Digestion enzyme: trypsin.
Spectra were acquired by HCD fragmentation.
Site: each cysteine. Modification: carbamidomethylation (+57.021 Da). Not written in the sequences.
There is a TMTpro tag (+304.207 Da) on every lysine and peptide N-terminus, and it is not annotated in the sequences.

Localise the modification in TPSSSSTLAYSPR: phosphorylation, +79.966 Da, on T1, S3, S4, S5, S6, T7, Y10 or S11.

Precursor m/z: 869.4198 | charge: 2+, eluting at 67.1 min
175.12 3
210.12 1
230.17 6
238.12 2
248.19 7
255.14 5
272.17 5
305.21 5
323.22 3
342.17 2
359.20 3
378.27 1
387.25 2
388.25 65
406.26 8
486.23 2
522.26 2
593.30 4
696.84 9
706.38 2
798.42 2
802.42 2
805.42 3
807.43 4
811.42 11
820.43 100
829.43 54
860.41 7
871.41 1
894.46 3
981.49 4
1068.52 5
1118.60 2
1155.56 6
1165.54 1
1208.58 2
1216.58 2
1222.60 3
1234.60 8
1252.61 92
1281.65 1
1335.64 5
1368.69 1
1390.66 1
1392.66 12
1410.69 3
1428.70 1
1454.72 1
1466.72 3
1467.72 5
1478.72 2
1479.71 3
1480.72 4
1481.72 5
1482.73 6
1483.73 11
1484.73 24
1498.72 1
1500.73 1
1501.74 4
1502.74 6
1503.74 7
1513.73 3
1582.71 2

T[Phospho]PSSSSTLAYSPR, modified at T1. Modification at T1 explains b1 at 486.23, y11 at 1155.56 and y12 at 1252.61; modification at S3 does not. y10 at 1068.52, y11 at 1155.56 and y12 at 1252.61 can be explained by T1 but not by S4. y10 at 1068.52, y11 at 1155.56 and y12 at 1252.61 can be explained by T1 but not by S5.

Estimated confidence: 0.99
Peak labels:
175.12  y1
272.17  y2
359.20  y3
522.26  y4
593.30  y5
706.38  y6
807.43  y7
894.46  y8
981.49  y9
1068.52  y10
1155.56  y11
1252.61  y12
486.23  b1
255.14  y2-17
342.17  y3-17
1234.60  y12-18
1118.60  b9-98
1281.65  b10-98
1368.69  b11-98
820.43  p-98^2
860.41  p-18^2
305.21  tag ion